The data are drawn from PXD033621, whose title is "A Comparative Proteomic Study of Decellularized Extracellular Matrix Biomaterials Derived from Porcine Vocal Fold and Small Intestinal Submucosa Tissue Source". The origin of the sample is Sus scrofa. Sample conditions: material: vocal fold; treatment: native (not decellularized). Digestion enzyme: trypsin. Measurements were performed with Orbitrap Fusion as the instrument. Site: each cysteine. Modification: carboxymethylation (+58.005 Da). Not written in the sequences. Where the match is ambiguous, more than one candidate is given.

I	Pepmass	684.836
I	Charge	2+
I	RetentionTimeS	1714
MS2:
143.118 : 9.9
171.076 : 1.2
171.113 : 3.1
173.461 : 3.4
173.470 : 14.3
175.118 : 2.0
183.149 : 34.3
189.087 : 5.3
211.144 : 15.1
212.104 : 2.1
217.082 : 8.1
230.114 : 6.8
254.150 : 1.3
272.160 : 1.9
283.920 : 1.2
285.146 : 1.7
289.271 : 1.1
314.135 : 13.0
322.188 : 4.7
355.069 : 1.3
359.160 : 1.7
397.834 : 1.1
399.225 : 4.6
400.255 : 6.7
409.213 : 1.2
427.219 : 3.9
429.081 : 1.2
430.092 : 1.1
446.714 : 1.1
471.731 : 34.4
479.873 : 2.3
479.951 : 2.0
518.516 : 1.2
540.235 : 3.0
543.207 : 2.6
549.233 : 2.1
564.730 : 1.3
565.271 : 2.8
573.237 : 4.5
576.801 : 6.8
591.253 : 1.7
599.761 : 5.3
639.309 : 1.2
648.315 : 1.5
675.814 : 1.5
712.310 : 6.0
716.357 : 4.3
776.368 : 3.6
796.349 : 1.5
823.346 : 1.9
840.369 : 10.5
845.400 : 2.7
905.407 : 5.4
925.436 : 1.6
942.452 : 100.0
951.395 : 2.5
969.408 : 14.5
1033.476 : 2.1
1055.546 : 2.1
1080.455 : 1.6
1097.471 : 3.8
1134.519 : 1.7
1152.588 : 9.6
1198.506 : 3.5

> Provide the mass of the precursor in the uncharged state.
1367.657 Da, i.e. (m/z − 1.00728) × 2.

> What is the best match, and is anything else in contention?
SEPIPESNDGPVK [0.99]

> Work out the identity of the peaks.
183.149 [PI-28 internal], 189.087 [a2], 211.144 [PI internal], 217.082 [b2], 254.150 [GPV internal], 314.135 [b3], 399.225 [a4], 400.255 [y4], 427.219 [b4], 471.731 [y9^2], 543.207 [PESND internal], 576.801 [y11^2], 716.357 [y7], 845.400 [y8], 942.452 [y9], 969.408 [b9], 1055.546 [y10], 1152.588 [y11]
Probably mixed in: GITQEQM(+15.99)NEFR [z=2] - 171.113 [b2], 175.118 [y1], 272.160 [b3], 322.188 [y2], 565.271 [y4], 712.310 [y5], 840.369 [y6], 1097.471 [y8]